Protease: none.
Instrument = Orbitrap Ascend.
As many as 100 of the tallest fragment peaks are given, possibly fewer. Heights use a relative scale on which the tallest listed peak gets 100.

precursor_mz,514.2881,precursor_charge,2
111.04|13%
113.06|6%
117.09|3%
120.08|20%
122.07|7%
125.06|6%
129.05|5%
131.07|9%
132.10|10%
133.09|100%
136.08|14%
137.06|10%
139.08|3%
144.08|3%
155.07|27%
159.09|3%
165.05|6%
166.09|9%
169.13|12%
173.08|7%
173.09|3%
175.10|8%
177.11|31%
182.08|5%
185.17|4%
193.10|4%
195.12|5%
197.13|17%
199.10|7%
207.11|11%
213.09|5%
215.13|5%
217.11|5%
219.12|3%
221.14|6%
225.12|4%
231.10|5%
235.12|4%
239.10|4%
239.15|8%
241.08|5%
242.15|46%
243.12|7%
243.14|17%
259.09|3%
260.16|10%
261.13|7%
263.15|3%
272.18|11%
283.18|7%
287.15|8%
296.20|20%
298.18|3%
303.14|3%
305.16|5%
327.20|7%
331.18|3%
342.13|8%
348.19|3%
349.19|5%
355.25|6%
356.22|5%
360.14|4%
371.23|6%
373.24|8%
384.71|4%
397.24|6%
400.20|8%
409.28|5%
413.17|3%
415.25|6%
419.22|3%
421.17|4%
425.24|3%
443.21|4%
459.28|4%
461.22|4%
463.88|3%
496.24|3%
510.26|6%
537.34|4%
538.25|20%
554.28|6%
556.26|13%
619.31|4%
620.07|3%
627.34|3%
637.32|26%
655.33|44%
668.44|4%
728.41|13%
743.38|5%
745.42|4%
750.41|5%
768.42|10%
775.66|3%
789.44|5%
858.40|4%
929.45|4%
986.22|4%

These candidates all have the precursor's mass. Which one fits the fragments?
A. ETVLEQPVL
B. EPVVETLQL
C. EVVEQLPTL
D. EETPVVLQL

Option D, EETPVVLQL.

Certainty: high
Peak annotations: y1 at 132.10 | a2 at 231.10 | b2-H2O at 241.08 | y2-H2O at 242.15 | y2-NH3 at 243.14 | b2 at 259.09 | y2 at 260.16 | int(PVV) at 296.20 | int(TPV) at 298.18 | b3-H2O at 342.13 | y3-NH3 at 356.22 | b3 at 360.14 | y3 at 373.24 | int(TPVV) at 397.24 | int(PVVL) at 409.28 | int(PVVLQ) at 537.34 | b5-H2O at 538.25 | b5 at 556.26 | b6-H2O at 637.32 | b6 at 655.33 | y6 at 668.44 | b7-H2O at 750.41 | b7 at 768.42